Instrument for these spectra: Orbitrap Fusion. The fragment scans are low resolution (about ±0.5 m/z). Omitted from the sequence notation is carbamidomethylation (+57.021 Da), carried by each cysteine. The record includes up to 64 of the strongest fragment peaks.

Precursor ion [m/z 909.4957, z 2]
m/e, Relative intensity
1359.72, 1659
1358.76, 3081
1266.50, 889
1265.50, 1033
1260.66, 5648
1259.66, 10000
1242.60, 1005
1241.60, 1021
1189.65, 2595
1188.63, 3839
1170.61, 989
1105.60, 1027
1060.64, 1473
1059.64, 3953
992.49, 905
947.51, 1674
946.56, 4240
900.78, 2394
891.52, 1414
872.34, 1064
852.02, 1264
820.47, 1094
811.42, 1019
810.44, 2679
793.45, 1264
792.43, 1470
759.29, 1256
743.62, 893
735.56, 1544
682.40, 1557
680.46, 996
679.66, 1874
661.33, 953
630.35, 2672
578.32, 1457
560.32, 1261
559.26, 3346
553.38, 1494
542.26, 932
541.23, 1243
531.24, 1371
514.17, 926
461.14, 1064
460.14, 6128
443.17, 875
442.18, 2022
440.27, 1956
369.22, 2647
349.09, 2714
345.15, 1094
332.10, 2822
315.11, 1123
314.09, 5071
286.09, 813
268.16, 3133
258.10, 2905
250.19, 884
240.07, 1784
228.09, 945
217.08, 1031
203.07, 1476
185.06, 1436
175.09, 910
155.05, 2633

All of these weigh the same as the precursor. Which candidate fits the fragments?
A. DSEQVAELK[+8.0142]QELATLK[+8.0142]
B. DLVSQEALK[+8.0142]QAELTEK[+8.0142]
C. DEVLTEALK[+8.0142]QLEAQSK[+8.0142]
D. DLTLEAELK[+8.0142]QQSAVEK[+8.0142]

A
Matched b and y ions: 23 for A, 6 for B, 7 for C and 5 for D.

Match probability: 99%
Fragment ions: y_1 (155.05); y_2 (268.16); y_3 (369.22); y_4 (440.27); y_5 (553.38); y_6 (682.40); y_7 (810.44); y_8 (946.56); y_9 (1059.64); y_10 (1188.63); y_11 (1259.66); y_12 (1358.76); y_15^2+ (852.02); b_2 (203.07); b_3 (332.10); b_4 (460.14); b_5 (559.26); b_7 (759.29); b_8 (872.34); b_11 (1265.50); y_2-H2O (250.19); y_7-H2O (792.43); b_2-H2O (185.06); b_3-H2O (314.09); b_4-H2O (442.18); b_5-H2O (541.23); a_2 (175.09); a_5 (531.24); b_6 or y_11^2+ (630.35); b_4 M+1 (461.14); b_5 M+1 (560.32); y_7 M+1 (811.42); y_8 M+1 (947.51); y_9 M+1 (1060.64); y_10 M+1 (1189.65); y_11 M+1 (1260.66); b_11 M+1 (1266.50); y_12 M+1 (1359.72)